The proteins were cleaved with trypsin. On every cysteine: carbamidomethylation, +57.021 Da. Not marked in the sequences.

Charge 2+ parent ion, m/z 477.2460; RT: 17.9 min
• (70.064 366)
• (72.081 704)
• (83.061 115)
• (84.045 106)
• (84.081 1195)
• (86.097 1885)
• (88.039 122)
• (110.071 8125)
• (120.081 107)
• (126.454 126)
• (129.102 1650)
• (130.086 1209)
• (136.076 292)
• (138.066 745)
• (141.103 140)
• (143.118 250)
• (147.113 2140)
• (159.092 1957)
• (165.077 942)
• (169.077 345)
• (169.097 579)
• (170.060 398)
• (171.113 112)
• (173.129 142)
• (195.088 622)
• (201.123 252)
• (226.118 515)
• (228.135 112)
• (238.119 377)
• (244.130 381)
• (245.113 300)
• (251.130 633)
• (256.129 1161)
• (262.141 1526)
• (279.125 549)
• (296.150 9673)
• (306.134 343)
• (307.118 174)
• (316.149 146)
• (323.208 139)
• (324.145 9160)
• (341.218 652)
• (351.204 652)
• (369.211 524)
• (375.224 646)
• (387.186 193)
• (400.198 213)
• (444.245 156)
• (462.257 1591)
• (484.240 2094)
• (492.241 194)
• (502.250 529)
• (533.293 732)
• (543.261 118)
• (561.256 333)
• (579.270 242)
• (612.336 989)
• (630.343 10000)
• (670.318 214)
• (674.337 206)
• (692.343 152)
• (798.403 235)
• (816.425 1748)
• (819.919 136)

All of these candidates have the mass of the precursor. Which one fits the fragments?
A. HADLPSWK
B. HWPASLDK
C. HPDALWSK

Answer B: HWPASLDK. Count of matched b and y ions: 2 for A, 10 for B and 2 for C.

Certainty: very strong
Fragment matches:
m/z 630.343: y6
m/z 296.150: a2
m/z 324.145: b2
m/z 110.071: Imm-H
m/z 147.113: y1
m/z 484.240: int PASLD
m/z 159.092: Imm-W
m/z 86.097: Imm-L/I
m/z 816.425: y7
m/z 129.102: y1-H2O
m/z 462.257: y4
m/z 262.141: y2
m/z 130.086: y1-NH3
m/z 84.081: Imm-K-NH3
m/z 256.129: int PAS
m/z 612.336: y6-H2O
m/z 533.293: y5
m/z 375.224: y3
m/z 169.097: int PA
m/z 369.211: int PASL
m/z 244.130: y2-H2O
m/z 238.119: int PAS-H2O
m/z 70.064: Imm-P
m/z 306.134: b2-H2O
m/z 561.256: b5-H2O
m/z 245.113: y2-NH3
m/z 201.123: int SL
m/z 579.270: b5
m/z 674.337: b6-H2O
m/z 492.241: b4
m/z 387.186: int ASLD
m/z 444.245: y4-H2O
m/z 316.149: int SLD
m/z 173.129: int SL-CO
m/z 141.103: int PA-CO
m/z 88.039: Imm-D